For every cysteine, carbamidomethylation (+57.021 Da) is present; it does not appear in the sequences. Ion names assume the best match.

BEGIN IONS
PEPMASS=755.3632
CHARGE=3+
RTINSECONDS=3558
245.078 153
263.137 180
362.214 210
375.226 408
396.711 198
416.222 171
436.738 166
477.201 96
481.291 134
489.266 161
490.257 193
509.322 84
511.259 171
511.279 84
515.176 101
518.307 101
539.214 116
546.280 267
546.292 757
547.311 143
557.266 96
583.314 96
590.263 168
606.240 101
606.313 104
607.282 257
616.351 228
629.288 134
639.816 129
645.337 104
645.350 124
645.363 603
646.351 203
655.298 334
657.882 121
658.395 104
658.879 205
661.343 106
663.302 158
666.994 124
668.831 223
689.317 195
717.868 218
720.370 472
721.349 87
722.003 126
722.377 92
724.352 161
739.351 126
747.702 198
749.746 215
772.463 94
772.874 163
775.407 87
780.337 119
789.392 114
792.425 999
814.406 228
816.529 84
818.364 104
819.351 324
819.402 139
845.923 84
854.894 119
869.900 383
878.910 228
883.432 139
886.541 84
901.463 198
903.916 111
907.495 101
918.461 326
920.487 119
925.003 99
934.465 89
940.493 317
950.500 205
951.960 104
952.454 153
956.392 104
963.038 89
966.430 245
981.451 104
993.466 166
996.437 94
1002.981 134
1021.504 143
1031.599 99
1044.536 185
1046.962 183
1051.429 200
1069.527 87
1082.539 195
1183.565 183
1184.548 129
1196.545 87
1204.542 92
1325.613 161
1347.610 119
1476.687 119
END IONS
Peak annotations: 792.425 = y7, 546.292 = y5, 645.363 = y6, 720.370 = b6, 375.226 = y3, 869.900 = y15-NH3++, 918.461 = b8, 362.214 = b3, 396.711 = y7++, 901.463 = b8-NH3, 1183.565 = y10, 263.137 = b2, 772.874 = y13++, 489.266 = y4, 724.352 = y12++, 1325.613 = b11, 952.454 = y16++ iso1, 539.214 = DEFF internal, 951.960 = y16++, 606.240 = PTYDE internal, 477.201 = PTYD internal, 775.407 = y7-NH3, 1196.545 = b10
Best hit: YVVFPNPTYDEFFVGNIDK (firm)
Mods: none
Calculated monoisotopic mass: 2263.0837 Da
Precursor error: -7.0 ppm
Explained intensity: 36%
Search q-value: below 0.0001
Protein match: T9SS C-terminal target domain-containing protein (D1632_01190, A0A3M7LDK6)
Residues: 779-797
Neutral mass: 2263.068 Da
Order taken from the database: Y1-V2, F4-N6, I17-K19

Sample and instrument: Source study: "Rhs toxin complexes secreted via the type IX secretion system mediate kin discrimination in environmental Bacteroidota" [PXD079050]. Organism: Chryseobacterium nematophagum. The sample: material: culture supernatant (secreted proteins); genotype: wild type; time: overnight culture; extract: TCA precipitation. Protein cleavage by trypsin. Spectrometer: timsTOF HT.